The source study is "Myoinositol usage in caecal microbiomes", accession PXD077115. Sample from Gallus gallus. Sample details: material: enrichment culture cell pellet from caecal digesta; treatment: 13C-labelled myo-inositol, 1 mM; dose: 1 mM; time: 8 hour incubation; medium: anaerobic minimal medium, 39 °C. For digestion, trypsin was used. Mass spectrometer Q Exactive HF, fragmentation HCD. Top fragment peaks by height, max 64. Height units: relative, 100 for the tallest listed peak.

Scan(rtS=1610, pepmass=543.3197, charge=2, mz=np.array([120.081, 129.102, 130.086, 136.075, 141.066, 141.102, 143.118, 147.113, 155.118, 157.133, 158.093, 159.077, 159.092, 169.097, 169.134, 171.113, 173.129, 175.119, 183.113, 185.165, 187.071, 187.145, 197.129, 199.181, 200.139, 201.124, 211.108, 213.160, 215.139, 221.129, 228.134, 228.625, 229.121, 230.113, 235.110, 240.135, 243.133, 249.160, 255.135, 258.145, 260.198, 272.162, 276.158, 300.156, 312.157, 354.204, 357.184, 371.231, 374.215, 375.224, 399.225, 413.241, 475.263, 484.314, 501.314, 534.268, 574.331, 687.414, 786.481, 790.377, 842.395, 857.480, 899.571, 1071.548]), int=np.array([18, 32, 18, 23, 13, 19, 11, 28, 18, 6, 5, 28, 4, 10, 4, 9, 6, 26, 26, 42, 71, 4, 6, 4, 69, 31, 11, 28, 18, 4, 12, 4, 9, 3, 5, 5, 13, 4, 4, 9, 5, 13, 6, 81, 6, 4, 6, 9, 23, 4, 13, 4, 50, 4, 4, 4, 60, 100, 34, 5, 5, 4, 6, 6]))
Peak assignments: y7 (687.414) | b3 (300.156) | b2 (187.071) | y6 (574.331) | y5 (475.263) | int LV-CO (185.165) | y8 (786.481) | int VT (201.124) | a2 (159.077) | int LV (213.160) | y1 (175.119) | int VT-H2O (183.113) | y4 (374.215) | int EL-CO (215.139) | int EL (243.133) | b4 (399.225) | a3 (272.162) | int VTG (258.145) | a4 (371.231) | y9 (899.571) | int VT-CO (173.129) | int VTG-H2O (240.135) | y1-NH3 (158.093) | int TGA (230.113)
Candidates, best first:
  GELVLVTGAAR, probability 99%
Monoisotopic mass: 1084.6241 Da | Mass error: +0.7 ppm | Share of listed intensity explained: 63% | Bond coverage: 7 of 10 | Stretches of unproven order: G1-E2, G8-A10